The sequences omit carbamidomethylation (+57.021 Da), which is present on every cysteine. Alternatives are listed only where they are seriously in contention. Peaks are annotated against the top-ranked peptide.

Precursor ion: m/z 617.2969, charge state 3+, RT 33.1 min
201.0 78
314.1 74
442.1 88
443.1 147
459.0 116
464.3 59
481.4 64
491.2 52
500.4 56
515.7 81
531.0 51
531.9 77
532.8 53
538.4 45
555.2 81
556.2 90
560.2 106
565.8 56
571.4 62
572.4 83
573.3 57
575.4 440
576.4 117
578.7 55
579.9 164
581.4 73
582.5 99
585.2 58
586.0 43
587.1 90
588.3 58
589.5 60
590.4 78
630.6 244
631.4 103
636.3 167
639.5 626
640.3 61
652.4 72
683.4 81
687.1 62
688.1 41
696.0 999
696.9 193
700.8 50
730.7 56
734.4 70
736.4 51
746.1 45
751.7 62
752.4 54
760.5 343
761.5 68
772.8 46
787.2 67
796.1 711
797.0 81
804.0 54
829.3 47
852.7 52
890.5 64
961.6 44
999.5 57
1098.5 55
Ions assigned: y6 (734.4), y8 +GV (890.5), y9 +A (961.6), y10++ +T (531.9), y11++ +S (575.4), y12++ +Q (639.5), y13++ +I (696.0), y14++ +E (760.5), y15++ +A (796.1), y4-H2O (491.2), b3-NH3 (314.1), b4-H2O (442.1), b4-NH3 (443.1), b5-H2O (555.2), b5-NH3 (556.2), b6-H2O (683.4), b10-H2O (999.5), b11-H2O (1098.5), y12-H2O++ or y12-NH3++ (630.6)
Proposed sequence: QMAEIQSTAGVKPSCSR
Confidence: 0.50
Also possible: QMAEIQSTAGVKPS(+27.99)CSK - 0.20; QMAEIQSTAGVKPSCS(+27.99)K - 0.20
Neutral mass: 1848.869 Da

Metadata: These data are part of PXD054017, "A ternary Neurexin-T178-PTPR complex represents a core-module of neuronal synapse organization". The study's record names Mus musculus and Rattus norvegicus. Recorded for this sample: material: brain membrane fraction; treatment: affinity purification with anti-NRX1-3; method: Orbitrap Elite, CID top10. The proteins underwent trypsin digestion. Fragmented using CID. Fragment masses are of low resolution, good to about 0.5 m/z.